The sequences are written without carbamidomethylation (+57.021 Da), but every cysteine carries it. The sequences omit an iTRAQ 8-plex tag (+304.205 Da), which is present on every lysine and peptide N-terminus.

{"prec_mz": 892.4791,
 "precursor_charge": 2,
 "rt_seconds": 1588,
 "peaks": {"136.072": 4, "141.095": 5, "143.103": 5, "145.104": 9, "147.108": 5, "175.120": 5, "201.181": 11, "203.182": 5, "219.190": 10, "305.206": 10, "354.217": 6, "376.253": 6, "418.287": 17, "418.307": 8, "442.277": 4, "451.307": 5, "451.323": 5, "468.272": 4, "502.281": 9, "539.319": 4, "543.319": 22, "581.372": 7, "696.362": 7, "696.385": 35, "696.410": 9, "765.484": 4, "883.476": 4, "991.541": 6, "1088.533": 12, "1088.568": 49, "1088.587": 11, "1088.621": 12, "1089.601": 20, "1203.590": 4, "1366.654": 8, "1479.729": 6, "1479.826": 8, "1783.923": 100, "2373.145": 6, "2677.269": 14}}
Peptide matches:
1) LYDPGYLN(+0.98)TAPVR (fairly confident)
Mods: deamidation on N8
Chemical formula: C75[13C]7H126N19[15N]O24
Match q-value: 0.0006
Residues the ladder does not order: P4-N8, A10-V12
Assignments: 175.120: y1, 354.217: y3-NH3, 442.277: y4, 543.319: y5, 696.385: b3, 883.476: p-H2O++, 1088.568: y10, 1203.590: y11, 1366.654: y12

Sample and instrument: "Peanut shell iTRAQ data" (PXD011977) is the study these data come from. This sample is of Arachis hypogaea origin. The sample: run type: fraction series; material: shell; extract: high-pH reversed-phase peptide fraction; itraq channels: mixed treatment conditions. Digestion protease: trypsin. Measured on TripleTOF 5600.